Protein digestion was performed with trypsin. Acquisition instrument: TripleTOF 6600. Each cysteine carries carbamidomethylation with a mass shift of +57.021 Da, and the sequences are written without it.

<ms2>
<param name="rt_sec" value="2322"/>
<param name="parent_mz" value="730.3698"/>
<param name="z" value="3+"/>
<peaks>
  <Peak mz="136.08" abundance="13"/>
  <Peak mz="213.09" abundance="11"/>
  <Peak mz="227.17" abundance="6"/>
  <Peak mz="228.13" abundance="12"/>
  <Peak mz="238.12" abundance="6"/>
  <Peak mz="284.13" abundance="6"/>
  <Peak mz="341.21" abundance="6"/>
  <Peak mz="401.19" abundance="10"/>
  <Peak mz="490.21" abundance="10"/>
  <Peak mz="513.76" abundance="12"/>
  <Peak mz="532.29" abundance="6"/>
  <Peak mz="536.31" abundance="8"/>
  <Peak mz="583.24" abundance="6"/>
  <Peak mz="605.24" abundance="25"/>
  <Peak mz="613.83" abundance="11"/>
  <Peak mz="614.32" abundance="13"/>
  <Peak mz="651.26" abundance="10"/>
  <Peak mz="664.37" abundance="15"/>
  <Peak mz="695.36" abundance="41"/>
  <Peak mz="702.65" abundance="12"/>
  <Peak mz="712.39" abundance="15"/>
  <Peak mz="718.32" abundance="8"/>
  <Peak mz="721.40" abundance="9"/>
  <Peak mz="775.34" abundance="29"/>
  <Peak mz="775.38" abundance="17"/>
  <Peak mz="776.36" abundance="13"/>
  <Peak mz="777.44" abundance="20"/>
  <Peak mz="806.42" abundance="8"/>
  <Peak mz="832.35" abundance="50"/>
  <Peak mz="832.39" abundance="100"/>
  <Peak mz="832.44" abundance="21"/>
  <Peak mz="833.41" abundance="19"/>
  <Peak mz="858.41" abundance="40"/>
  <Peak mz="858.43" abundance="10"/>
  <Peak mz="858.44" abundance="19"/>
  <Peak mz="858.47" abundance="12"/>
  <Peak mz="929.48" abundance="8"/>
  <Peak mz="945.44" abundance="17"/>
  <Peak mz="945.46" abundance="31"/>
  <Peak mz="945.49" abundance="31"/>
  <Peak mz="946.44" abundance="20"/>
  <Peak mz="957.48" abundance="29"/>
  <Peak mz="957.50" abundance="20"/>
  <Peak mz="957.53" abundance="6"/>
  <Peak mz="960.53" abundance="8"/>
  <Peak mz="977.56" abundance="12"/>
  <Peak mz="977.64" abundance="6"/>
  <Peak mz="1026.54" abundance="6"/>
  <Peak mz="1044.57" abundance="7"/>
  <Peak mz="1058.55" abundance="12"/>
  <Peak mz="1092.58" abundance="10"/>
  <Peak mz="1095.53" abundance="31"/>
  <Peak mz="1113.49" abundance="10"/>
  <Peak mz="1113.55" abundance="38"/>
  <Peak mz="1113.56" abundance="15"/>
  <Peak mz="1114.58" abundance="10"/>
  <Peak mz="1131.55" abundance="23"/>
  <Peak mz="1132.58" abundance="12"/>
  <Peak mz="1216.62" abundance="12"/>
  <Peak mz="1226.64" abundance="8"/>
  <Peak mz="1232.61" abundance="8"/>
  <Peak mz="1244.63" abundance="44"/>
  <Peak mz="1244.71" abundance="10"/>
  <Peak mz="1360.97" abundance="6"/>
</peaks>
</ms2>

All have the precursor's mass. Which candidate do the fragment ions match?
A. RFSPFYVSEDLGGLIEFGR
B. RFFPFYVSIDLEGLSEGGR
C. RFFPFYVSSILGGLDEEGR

C
Matched b and y fragment ions: 1 for A, 5 for B and 14 for C.

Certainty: near certain
Annotation: Y immonium at 136.08, int. IL at 227.17, int. LGG at 228.13, y4 at 490.21, b8-H2O++ at 513.76, y5 at 605.24, b10-H2O++ at 613.83, b10-NH3++ at 614.32, b5 at 695.36, y6 at 718.32, y7 at 775.34, y8 at 832.39, b6 at 858.43, y9 at 945.46, b7 at 957.50, b8-H2O at 1026.54, b8 at 1044.57, y10 at 1058.55, b9-H2O at 1113.55, b9 at 1131.55, b10-H2O at 1226.64, y12 at 1232.61, b10 at 1244.63